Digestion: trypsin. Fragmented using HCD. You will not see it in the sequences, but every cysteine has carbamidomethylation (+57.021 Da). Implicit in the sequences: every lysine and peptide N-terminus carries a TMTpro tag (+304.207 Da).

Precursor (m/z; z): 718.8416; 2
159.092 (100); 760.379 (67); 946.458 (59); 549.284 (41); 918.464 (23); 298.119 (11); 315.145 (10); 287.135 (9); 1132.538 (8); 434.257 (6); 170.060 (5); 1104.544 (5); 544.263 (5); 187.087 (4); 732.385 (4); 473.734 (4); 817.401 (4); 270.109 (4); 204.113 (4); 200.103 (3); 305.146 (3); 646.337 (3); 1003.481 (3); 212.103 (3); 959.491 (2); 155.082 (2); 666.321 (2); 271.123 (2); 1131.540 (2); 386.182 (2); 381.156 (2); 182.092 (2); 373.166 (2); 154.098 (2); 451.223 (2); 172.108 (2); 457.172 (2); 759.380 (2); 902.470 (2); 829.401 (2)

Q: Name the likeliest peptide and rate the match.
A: EDPNWWQAS [0.99]

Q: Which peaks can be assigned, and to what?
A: 159.092 is imm W, 172.108 is int(QA-CO), 200.103 is int(QA), 212.103 is int(PN), 287.135 is y3-H2O+, 305.146 is y3+, 315.145 is int(WQ), 373.166 is int(WW), 386.182 is int(WQA), 434.257 is b1+, 549.284 is b2+, 646.337 is b3+, 732.385 is a4+, 760.379 is b4+, 918.464 is a5+, 946.458 is b5+, 1104.544 is a6+, 1132.538 is b6+

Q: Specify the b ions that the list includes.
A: b1, b2, b3, b4, b5 and b6.